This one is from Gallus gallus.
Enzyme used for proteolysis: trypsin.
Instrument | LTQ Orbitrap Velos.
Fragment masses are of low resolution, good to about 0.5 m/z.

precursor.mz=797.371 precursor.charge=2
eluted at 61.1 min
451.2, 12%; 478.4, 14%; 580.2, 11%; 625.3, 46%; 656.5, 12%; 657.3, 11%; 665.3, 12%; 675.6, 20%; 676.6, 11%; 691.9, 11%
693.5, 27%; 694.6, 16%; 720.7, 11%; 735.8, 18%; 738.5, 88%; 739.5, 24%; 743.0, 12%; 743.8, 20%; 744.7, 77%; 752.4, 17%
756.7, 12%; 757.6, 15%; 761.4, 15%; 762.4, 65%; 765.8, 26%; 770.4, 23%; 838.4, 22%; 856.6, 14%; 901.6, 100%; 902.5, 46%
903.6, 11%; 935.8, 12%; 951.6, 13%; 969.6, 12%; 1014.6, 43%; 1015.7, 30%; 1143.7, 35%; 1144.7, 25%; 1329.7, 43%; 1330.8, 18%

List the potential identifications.
YTGEELYLM(ox)TTEK
Certainty: 99%

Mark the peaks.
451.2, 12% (b4); 478.4, 14% (y4); 580.2, 11% (b5); 625.3, 46% (y5); 656.5, 12% (y11-H2O²⁺); 657.3, 11% (?); 665.3, 12% (?); 675.6, 20% (?); 676.6, 11% (?); 691.9, 11% (?)
693.5, 27% (b6); 694.6, 16% (b6 13C); 720.7, 11% (?); 735.8, 18% (?); 738.5, 88% (y6); 739.5, 24% (y6 13C); 743.0, 12% (?); 743.8, 20% (?); 744.7, 77% (?); 752.4, 17% (?)
756.7, 12% (?); 757.6, 15% (?); 761.4, 15% (?); 762.4, 65% (?); 765.8, 26% (?); 770.4, 23% (?); 838.4, 22% (b7-H2O); 856.6, 14% (b7); 901.6, 100% (y7); 902.5, 46% (y7 13C)
903.6, 11% (?); 935.8, 12% (?); 951.6, 13% (b8-H2O); 969.6, 12% (b8); 1014.6, 43% (y8); 1015.7, 30% (y8 13C); 1143.7, 35% (y9); 1144.7, 25% (y9 13C); 1329.7, 43% (y11); 1330.8, 18% (y11 13C)

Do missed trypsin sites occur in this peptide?
None were missed.